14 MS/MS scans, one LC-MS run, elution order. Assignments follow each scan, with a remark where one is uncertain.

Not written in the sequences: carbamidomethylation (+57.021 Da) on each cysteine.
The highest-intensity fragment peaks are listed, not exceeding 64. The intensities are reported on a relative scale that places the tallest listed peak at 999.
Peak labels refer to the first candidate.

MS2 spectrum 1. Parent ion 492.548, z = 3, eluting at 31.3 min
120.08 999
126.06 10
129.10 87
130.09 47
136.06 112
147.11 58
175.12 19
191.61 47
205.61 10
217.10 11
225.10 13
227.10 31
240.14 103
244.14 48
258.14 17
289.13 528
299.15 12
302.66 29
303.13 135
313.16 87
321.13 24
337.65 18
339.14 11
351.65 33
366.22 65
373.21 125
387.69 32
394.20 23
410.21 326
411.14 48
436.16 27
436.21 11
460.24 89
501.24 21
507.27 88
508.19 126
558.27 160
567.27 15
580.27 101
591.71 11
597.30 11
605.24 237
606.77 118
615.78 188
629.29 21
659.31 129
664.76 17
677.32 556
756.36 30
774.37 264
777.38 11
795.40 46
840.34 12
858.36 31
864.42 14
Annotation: y1 (147.11), b2 (244.14), b3 (411.14), b4 (508.19), b5 (605.24), b5^2 (303.13), y1-18 (129.10), y1-17 (130.09), b3-98 (313.16), b4-98 (410.21), b4-98^2 (205.61), b5-98 (507.27)
Peptide candidates:
#1 SRS(+79.97)PPTSELM(+15.99)M(+15.99)K, probability 90%
Elemental formula: C56H99N16O24PS2
Share of listed intensity explained: 24%
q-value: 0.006
Species: Homo sapiens
Order not shown by the fragments: S1-R2, T6-M11

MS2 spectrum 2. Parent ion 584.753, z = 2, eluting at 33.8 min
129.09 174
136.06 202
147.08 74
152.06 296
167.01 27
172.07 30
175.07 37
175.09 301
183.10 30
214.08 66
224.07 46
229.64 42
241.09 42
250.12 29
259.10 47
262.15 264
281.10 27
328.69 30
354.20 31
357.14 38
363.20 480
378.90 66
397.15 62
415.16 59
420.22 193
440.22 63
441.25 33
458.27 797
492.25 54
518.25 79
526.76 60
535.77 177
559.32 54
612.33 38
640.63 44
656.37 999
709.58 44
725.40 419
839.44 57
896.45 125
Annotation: y2 (262.15), y4 (458.27), y5 (559.32), y6 (656.37), y4-17 (441.25), y7-98 (725.40), y7-98^2 (363.20), y8-98 (839.44), y8-98^2 (420.22), y10-98^2 (492.25), b3-18 (214.08), b5-98 (415.16), a2 (147.08), int GN (172.07), int SGN-18 (241.09), int SGN (259.10)
Peptide candidates:
#1 SSGNS(+79.97)PTPVSR, probability 99%
Elemental formula: C43H74N15O21P
Share of listed intensity explained: 64%
Species: Homo sapiens
Order not shown by the fragments: S1-S5, P8-V9, S10-R11

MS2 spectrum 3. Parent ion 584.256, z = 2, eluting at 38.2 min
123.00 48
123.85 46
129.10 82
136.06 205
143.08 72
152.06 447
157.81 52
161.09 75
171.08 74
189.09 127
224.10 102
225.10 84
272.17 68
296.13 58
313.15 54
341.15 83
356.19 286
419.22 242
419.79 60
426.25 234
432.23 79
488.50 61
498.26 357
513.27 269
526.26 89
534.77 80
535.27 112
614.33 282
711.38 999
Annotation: y2 (272.17), y4 (426.25), y6 (614.33), y7 (711.38), y7^2 (356.19), b2 (189.09), b2-18 (171.08), a2 (161.09), parent-98^2 (535.27)
Peptide candidates:
#1 STST(+79.97)PTSPGPR, probability 60%
#2 STS(+79.97)TPTSPGPR, probability 35%
The fragments leave the site open.
Species: Homo sapiens

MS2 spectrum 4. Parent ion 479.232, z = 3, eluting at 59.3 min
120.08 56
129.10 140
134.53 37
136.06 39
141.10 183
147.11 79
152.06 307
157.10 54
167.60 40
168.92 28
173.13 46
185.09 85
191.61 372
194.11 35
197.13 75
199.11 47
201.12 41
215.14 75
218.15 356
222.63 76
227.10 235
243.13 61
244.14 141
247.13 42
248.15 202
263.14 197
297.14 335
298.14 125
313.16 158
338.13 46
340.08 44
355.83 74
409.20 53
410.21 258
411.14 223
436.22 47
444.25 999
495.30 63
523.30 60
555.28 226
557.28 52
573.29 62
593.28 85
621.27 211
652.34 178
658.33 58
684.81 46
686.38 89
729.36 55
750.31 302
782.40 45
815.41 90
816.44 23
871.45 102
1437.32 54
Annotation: y1 (147.11), y2 (218.15), y4 (444.25), y4^2 (222.63), y5 (573.29), y6 (686.38), y7 (815.41), b2 (244.14), b3 (411.14), b5 (621.27), b6 (750.31), y1-18 (129.10), y2-17 (201.12), y5-18 (555.28), b3-98 (313.16), b4-98 (410.21), b5-98 (523.30), b6-98 (652.34), int EP-28 (199.11), int LE-28 (215.14), int EP (227.10), int LE (243.13), int PEA (298.14)
Peptide candidates:
#1 SRS(+79.97)PLELEPEAK, probability 98%
Elemental formula: C58H99N16O24P
Share of listed intensity explained: 59%
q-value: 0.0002
Species: Homo sapiens
Order not shown by the fragments: S1-R2, P4-L5, P9-E10

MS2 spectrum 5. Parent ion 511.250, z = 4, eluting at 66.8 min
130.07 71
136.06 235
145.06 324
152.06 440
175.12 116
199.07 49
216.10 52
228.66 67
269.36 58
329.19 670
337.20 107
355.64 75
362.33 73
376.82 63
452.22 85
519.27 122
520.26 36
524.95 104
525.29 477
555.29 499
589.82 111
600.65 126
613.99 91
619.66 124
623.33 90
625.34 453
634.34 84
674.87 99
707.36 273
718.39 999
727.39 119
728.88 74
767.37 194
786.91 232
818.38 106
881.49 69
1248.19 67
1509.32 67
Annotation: y1 (175.12), y3 (329.19), y5 (555.29), y14^2 (767.37), b2 (145.06), y10-98^2 (525.29), y11-98^2 (589.82), y12-98^2 (625.34), y13-98^2 (674.87), y14-98^2 (718.39), y15-98^2 (786.91)
Peptide candidates:
#1 SGGGLHSVAEGVRLS(+79.97)PEPGR, probability 99%
Elemental formula: C82H137N28O31P
Share of listed intensity explained: 59%
Species: Homo sapiens
Order not shown by the fragments: S1-G2, G3-H6, S7-S15, P16-E17, P18-G19

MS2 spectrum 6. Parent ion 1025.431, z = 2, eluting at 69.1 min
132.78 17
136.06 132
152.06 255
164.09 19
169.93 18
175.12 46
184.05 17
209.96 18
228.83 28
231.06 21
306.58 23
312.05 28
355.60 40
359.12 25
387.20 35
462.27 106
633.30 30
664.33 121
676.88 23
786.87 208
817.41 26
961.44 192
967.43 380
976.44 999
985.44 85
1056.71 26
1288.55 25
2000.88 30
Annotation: y1 (175.12), y4 (462.27), y6 (664.33), y9 (967.43), b5 (633.30), y14-98^2 (786.87), b8-98 (985.44), parent-98^2 (976.44)
Peptide candidates:
#1 YSEPRPWS(+79.97)STDSDSSLR, probability 85%
Elemental formula: C83H125N24O35P
Share of listed intensity explained: 66%
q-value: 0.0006
Species: Homo sapiens
Order not shown by the fragments: Y1-R5, P6-S8, S9-D11, S12-D13, S14-L16

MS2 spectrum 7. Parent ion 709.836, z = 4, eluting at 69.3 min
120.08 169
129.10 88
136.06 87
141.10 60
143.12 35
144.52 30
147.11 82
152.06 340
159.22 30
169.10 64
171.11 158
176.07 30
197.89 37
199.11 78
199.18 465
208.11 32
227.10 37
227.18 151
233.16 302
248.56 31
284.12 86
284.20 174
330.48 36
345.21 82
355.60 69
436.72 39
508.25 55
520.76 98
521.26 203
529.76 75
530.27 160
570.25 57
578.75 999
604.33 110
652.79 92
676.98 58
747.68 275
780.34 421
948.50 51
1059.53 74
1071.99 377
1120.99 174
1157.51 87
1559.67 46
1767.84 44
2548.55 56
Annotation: y1 (147.11), y3 (345.21), y9 (948.50), b2 (227.18), b3 (284.20), y1-18 (129.10), y10-18 (1059.53), y10-18^2 (530.27), a2 (199.18)
Peptide candidates:
#1 LLGLT(+79.97)PPEGGAGDRSEEEASSTEKPTK, probability 30%
#2 LLGLTPPEGGAGDRSEEEAS(+79.97)STEKPTK, probability 10%
#3 LLGLTPPEGGAGDRSEEEASS(+79.97)TEKPTK, probability 10%
#4 LLGLTPPEGGAGDRSEEEASST(+79.97)EKPTK, probability 5%
The fragments leave the site open.

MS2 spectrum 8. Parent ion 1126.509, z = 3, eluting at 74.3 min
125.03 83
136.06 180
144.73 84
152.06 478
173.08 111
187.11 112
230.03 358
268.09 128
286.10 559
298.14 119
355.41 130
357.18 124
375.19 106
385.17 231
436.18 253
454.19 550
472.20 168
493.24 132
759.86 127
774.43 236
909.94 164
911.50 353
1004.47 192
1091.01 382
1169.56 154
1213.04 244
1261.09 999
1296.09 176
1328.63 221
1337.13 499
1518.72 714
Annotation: y7 (774.43), y8 (911.50), y14 (1518.72), y14^2 (759.86), y18^2 (909.94), y22^2 (1091.01), y26^2 (1261.09), b3-18 (286.10), b4-18 (385.17), b5-18 (472.20), int SV (187.11), int VSST (375.19)
Peptide candidates:
#1 ESSVSVTS(+79.97)PSGVSSSTSGGVSSTSNMHGSLLQEK, probability 40%
#2 ESSVS(+79.97)VTSPSGVSSSTSGGVSSTSNMHGSLLQEK, probability 5%
#3 ESS(+79.97)VSVTSPSGVSSSTSGGVSSTSNMHGSLLQEK, probability 5%
The fragments leave the site open.

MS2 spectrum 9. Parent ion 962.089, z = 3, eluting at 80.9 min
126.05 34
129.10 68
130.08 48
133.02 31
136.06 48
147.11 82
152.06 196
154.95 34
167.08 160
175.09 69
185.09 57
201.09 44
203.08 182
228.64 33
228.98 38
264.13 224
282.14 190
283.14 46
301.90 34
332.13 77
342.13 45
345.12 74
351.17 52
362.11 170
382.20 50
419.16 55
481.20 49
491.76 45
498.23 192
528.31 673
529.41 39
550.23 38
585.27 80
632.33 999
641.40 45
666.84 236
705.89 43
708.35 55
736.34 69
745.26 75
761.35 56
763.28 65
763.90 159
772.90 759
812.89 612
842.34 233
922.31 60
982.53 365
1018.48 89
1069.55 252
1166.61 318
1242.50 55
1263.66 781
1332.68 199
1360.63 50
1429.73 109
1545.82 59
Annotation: y1 (147.11), y5 (528.31), y6 (641.40), y9 (982.53), y9^2 (491.76), y10 (1069.55), y11 (1166.61), y12 (1263.66), y12^2 (632.33), y15^2 (812.89), b2 (203.08), b3 (332.13), b4 (419.16), b7 (763.28), y1-18 (129.10), y1-17 (130.08), y13-98 (1332.68), y13-98^2 (666.84), y14-98 (1429.73), y15-98^2 (763.90), b7-18 (745.26), b12-18 (1242.50), a2 (175.09), int SP-18 (167.08), int SP (185.09), int AE (201.09), int PPS-18 (264.13), int PPS (282.14), int PDE (342.13), int SPC (345.12), int PPS(+79.97) (362.11), int PSGQQ (498.23)
Peptide candidates:
#1 MAESPCSPSGQQPPS(+79.97)PPSPDELPANVK, probability 98%
Elemental formula: C118H187N32O46PS2
Share of listed intensity explained: 75%
Species: Homo sapiens
Order not shown by the fragments: M1-A2, P5-S7, P8-Q12, P13-S15, P19-E21, P23-V26

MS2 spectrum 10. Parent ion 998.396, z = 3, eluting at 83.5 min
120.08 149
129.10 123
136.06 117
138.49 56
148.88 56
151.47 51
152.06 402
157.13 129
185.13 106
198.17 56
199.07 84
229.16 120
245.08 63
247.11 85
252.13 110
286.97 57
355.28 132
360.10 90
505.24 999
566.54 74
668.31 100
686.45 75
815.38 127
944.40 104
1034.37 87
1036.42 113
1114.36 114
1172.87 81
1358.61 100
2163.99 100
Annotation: y4 (505.24), y5 (668.31), y6 (815.38), y11 (1358.61), y1-18 (129.10), b9-98 (1034.37), b9-18 (1114.36), imm(F) (120.08)
Peptide candidates:
#1 KCEESDSES(+79.97)PATFSTEEPSFYPCTK, probability 30%
#2 KCEES(+79.97)DSESPATFSTEEPSFYPCTK, probability 10%
#3 KCEESDS(+79.97)ESPATFSTEEPSFYPCTK, probability 10%
The fragments leave the site open.

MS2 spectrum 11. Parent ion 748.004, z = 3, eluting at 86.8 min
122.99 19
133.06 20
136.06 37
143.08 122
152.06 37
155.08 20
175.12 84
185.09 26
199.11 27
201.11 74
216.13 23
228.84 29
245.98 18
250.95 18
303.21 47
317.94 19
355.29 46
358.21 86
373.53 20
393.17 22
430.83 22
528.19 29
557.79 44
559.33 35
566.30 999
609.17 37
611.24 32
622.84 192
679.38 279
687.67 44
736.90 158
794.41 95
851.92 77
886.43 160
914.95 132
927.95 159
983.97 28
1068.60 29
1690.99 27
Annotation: y1 (175.12), y5 (559.33), y6^2 (358.21), y10^2 (566.30), y11^2 (622.84), y12^2 (679.38), y13^2 (736.90), y14^2 (794.41), y15^2 (851.92), b2 (143.08), y10-17^2 (557.79), y16-98^2 (886.43), int PT (199.11)
Peptide candidates:
#1 AAETS(+79.97)DDDLIPFGDRPTVSR, probability 95%
#2 AAET(+79.97)SDDDLIPFGDRPTVSR, probability 5%
The fragments leave the site open.
Elemental formula: C91H145N26O38P
Share of listed intensity explained: 70%
Species: Homo sapiens
Order not shown by the fragments: E3-S5, P11-D14, P16-S19

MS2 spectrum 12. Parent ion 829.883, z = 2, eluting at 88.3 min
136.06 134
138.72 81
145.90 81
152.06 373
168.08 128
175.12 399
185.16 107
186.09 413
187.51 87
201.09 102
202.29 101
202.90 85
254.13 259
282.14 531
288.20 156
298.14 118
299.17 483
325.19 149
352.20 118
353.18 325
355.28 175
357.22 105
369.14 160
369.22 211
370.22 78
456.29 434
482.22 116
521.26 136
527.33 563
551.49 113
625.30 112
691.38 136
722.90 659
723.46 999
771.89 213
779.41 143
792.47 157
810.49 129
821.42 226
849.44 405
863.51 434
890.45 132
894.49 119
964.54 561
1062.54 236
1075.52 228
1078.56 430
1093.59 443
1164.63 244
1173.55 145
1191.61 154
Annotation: y1 (175.12), y2 (288.20), y5 (625.30), y7 (821.42), b2 (186.09), b3 (299.17), y3-98 (357.22), y4-98 (456.29), y5-98 (527.33), y7-98 (723.46), y8-98 (810.49), y8-18 (890.45), b2-18 (168.08), b3-17 (282.14), b4-18 (352.20), b4-17 (353.18), b5-17 (482.22), int AE (201.09)
Peptide candidates:
#1 QGLAET(+79.97)ASPVAVS(+79.97)LR, probability 60%
#2 QGLAETAS(+79.97)PVAVS(+79.97)LR, probability 40%
The fragments leave the site open.
Species: Homo sapiens

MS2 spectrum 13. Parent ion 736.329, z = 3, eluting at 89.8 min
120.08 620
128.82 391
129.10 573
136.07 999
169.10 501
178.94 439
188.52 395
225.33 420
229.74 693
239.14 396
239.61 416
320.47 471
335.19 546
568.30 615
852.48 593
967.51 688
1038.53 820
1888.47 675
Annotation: y3 (335.19), y8 (852.48), y9 (967.51), y11^2 (568.30), y1-18 (129.10), imm(F) (120.08)
Peptide candidates:
#1 AASADS(+79.97)TTEGTPADGFTVLSTK, probability 15%
#2 AASADSTTEGT(+79.97)PADGFTVLSTK, probability 15%
#3 AAS(+79.97)ADSTTEGTPADGFTVLSTK, probability 15%
#4 AASADSTT(+79.97)EGTPADGFTVLSTK, probability 10%
The fragments leave the site open.

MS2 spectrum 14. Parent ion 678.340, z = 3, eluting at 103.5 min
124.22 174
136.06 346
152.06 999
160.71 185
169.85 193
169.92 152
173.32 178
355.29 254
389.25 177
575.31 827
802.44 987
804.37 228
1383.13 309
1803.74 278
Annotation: y3 (389.25), y5 (575.31), y7 (802.44)
Peptide candidates:
#1 T(+79.97)PASINATPANINLADLTR, probability 30%
#2 TPASINAT(+79.97)PANINLADLTR, probability 20%
#3 TPAS(+79.97)INATPANINLADLTR, probability 10%
The fragments leave the site open.

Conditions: Source organism: Homo sapiens. The study asks how bone marrow adipocytes change the signalling of acute lymphoblastic leukaemia cells. Nalm-6 cells were co-cultured with 3T3-L1 adipocytes or pre-adipocytes for 24 or 72 h, then profiled by label-free phosphoproteomics. There were two biological replicates per condition, each injected twice. Sample details: strain: Nalm-6; material: leukaemia cells isolated from co-culture; health: acute lymphoblastic leukaemia; medium: RPMI 1640 with 10% FBS; extract: phosphopeptides (TiO2 enrichment). For digestion, trypsin was used. Recorded on Q Exactive.